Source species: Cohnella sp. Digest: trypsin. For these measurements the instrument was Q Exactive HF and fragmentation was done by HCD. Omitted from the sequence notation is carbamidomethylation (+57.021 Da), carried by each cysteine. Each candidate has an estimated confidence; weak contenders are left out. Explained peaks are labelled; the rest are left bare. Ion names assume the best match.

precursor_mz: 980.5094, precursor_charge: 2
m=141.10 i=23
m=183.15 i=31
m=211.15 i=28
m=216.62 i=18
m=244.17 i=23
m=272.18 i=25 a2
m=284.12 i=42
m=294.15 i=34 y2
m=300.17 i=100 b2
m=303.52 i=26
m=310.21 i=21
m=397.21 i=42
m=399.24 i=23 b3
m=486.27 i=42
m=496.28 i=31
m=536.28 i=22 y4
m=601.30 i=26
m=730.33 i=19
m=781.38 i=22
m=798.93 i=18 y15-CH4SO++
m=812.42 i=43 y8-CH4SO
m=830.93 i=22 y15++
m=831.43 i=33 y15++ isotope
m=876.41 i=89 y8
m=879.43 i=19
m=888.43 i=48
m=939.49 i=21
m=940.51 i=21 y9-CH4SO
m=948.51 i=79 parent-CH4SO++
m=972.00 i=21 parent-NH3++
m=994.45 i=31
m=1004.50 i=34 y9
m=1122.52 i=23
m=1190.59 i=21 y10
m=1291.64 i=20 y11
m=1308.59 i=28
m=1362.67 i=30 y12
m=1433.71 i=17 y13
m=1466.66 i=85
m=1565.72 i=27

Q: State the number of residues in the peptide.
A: 17 residues long.

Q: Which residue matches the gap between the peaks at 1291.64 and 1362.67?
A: A difference of 71.03 is observed; it matches alanine (A), residue mass 71.04.

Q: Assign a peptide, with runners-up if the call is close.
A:
  IWVQAATWKPGADIEM[+15.9949]K (0.99)

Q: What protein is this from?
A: ABC transporter substrate-binding protein (KB449_19570, A0ABT6TMN1, Cohnella hashimotonis), residues 328 to 344.

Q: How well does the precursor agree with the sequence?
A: The deviation from the calculated m/z of 980.5035 is +6.0 ppm.

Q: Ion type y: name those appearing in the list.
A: y2, y4, y8, y9, y10, y11, y12, y13 and y15.

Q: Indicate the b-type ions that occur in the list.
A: b2 and b3.